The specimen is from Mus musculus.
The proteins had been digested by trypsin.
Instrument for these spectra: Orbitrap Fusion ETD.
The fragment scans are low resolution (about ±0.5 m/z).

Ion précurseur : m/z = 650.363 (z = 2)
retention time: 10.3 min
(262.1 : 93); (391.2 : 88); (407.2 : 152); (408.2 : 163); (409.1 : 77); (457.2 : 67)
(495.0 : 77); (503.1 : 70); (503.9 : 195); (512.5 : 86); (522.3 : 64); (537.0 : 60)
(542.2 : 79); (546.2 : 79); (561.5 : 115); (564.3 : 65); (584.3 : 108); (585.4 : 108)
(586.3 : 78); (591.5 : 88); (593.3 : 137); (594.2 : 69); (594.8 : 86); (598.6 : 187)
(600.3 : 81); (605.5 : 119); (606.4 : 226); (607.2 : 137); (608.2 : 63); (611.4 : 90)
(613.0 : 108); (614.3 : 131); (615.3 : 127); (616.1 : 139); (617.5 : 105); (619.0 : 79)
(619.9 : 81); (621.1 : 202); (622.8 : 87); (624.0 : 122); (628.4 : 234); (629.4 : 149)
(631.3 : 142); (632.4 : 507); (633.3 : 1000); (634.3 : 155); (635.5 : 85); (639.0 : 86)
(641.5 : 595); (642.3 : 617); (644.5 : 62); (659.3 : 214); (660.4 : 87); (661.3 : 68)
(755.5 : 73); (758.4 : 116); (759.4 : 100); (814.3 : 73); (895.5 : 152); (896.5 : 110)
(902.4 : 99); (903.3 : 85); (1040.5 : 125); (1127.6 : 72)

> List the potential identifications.
IYQHVINKER
Conf.: secure
Close rivals: none found

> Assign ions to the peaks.
512.5: y8 2+ | 542.2: b4 | 546.2: y4 | 641.5: prec-H2O 2+ | 659.3: y5 | 660.4: y5 isotope | 758.4: y6 | 895.5: y7 | 896.5: y7 isotope

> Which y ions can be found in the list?
y4, y5, y6, y7 and y8.

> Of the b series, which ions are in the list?
b4.

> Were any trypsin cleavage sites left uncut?
Yes; the enzyme missed 1, after K8.